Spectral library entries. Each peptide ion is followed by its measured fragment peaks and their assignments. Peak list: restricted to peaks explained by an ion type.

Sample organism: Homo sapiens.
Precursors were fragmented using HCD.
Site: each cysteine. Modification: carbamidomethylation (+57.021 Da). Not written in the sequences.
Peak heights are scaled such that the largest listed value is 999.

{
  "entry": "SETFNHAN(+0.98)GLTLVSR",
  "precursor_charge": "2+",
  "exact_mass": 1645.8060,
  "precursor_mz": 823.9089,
  "mz_values": [110.07,175.12,189.09,209.10,217.08,245.12,252.11,262.15,300.12,318.13,361.22,363.16,447.19,474.30,534.79,575.35,583.30,591.81,665.35,688.30,707.36,715.87,716.30,745.46,787.34,814.90,815.40,842.47,843.46,860.48,902.36,913.51,931.52,1068.58,1182.62],
  "intensity_values": [192,216,109,101,275,76,109,157,234,324,111,80,111,71,370,135,87,107,95,260,109,174,201,986,132,81,295,79,79,999,95,84,975,374,292],
  "ann": ["immonium H","y1","a2","int HA","b2","y2-NH3","int NH","y2","b3-H2O","b3","y3","int TFN","b4-H2O","y4","y10(2+)","y5","y11-NH3(2+)","y11(2+)","y12(2+)","a6","y13-NH3(2+)","y13(2+)","b6","y7","b7","p-H2O(2+)","p-NH3(2+)","y8-H2O","y8-NH3","y8","b8","y9-H2O","y9","y10","y11"]
}
Reliability: 99%

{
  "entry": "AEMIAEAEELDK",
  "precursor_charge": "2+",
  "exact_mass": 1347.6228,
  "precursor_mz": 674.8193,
  "mz_values": [102.06,104.05,129.10,130.09,147.11,173.09,185.13,201.09,201.12,217.14,229.12,233.09,245.13,259.09,261.09,262.14,272.12,304.13,314.17,316.17,330.13,332.13,375.22,401.17,417.22,445.21,504.27,516.25,615.30,633.31,704.34,815.38,833.39,904.43,1017.51,1148.55],
  "intensity_values": [113,366,89,36,72,403,37,999,42,399,20,36,121,34,36,114,81,37,21,35,60,586,114,35,60,105,89,37,38,107,245,71,311,970,289,181],
  "ann": ["immonium E","immonium M","y1-H2O","y1-NH3","y1","a2","int IA","b2","int LD-CO","int MI-CO","int LD","int EM-CO","int MI","int EE","int EM","y2","int AEA","a3","int IAE","int MIA","int EAE","b3","y3","int AEAE","a4","b4","y4","b5","y5-H2O","y5","y6","y7-H2O","y7","y8","y9","y10"]
}
Reliability: 99%

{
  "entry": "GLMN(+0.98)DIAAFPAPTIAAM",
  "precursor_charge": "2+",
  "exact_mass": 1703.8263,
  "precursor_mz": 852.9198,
  "mz_values": [150.06,169.10,171.11,181.10,199.11,221.10,294.18,312.19,362.10,367.20,383.23,417.18,454.27,475.18,480.28,532.21,551.32,603.32,627.27,645.29,688.33,716.32,759.37,771.41,787.36,906.44,916.42,918.47,934.43,1102.52,1282.61,1300.63],
  "intensity_values": [619,115,176,200,119,386,275,177,265,264,518,132,368,107,305,251,567,763,102,359,108,215,158,999,390,113,164,855,390,161,150,218],
  "ann": ["y1","int PA","b2","int PT-H2O","int PT","y2","int PTI-H2O","int PTI","int MN(+0.98)D","int PAPT","int APTI","b4","int PTIAA","int LMN(+0.98)D","int PAPTI","b5","int PAPTIA","y6","b6-H2O","b6","a7","b7","a8","y8","b8","a9","b9-H2O","y9","b9","b11","b13-H2O","b13"]
}
Reliability: 99%

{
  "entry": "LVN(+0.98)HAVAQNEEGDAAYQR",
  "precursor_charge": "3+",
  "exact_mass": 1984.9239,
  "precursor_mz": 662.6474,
  "mz_values": [175.12,185.16,213.16,216.10,225.10,226.08,244.09,253.09,286.15,303.18,324.13,423.20,449.21,465.24,466.24,474.75,530.75,536.28,537.28,539.27,608.31,617.34,635.35,681.30,706.39,723.34,762.36,763.34,780.36,834.44,887.39,891.39,909.41,948.49,1020.44,1038.45,1077.53,1152.48],
  "intensity_values": [116,303,47,39,44,44,156,28,30,46,46,114,33,28,444,42,29,92,386,135,586,45,157,30,107,197,29,28,999,247,42,88,696,123,37,123,48,39],
  "ann": ["y1","a2","b2","int NE-CO","int N(+0.98)H-CO","int NE-H2O","int NE","int N(+0.98)H","y2-NH3","y2","int N(+0.98)HA","int VN(+0.98)HA","y3-NH3","b4","y3","b9(2+)","b10-NH3(2+)","b5","y4","b10(2+)","y5","b6-H2O","b6","b13-NH3(2+)","b7","y6","y7-H2O","y7-NH3","y7","b8","y16(2+)","y8-H2O","y8","b9","y9-H2O","y9","b10","y10"]
}
Reliability: 99%